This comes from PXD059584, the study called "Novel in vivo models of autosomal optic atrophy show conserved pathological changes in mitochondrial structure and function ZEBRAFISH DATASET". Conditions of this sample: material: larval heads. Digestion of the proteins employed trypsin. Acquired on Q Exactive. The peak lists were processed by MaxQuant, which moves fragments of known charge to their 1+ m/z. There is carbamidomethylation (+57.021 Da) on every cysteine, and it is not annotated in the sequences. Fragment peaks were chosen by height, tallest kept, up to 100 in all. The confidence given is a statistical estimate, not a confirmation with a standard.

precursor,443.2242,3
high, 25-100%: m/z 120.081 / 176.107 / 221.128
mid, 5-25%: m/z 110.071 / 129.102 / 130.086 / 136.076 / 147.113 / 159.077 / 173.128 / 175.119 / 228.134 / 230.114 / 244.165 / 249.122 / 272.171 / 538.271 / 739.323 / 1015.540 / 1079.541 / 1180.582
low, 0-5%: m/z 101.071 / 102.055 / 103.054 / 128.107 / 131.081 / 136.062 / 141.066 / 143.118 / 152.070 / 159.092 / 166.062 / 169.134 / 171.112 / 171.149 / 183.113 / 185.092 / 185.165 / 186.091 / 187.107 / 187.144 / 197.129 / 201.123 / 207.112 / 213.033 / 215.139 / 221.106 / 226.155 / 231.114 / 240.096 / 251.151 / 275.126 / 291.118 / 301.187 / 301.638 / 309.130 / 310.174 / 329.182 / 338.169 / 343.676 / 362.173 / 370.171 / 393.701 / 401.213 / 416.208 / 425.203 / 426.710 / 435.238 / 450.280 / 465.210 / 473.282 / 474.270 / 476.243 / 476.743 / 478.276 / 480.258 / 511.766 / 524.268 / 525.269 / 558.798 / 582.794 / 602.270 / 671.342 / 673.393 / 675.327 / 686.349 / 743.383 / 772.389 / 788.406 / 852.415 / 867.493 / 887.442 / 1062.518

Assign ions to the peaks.
110.071 H immonium, 120.081 F immonium, 129.102 y1-H2O+, 130.086 y1-NH3+, 131.081 int TG-CO, 141.066 int TG-H2O, 143.118 int AV-CO, 147.113 y1+, 159.077 int TG, 171.112 int AV, 221.128 a2+, 228.134 int GAV, 230.114 int TGA, 231.114 b2-H2O+, 249.122 b2+, 251.151 int LH, 275.126 int HH, 301.638 y5++, 309.130 int HGN, 329.182 int TGAV, 338.169 y6-CH4SO++, 370.171 y6++, 401.213 y4-CH4SO+, 426.710 y7++, 465.210 y4+, 476.243 b5+, 511.766 y9++, 538.271 y5-CH4SO+, 602.270 y5+, 675.327 y6-CH4SO+, 739.323 y6+, 852.415 y7+, 1015.540 y10-CH4SO+, 1062.518 y10-NH3+, 1079.541 y10+, 1180.582 y11+

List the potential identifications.
FTGAVLHHGNM[Oxidation]K, 0.99

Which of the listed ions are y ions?
y1, y4, y5, y6, y7, y9, y10 and y11.

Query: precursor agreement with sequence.
That is an error of +0.4 ppm, since the calculated m/z is 443.2240.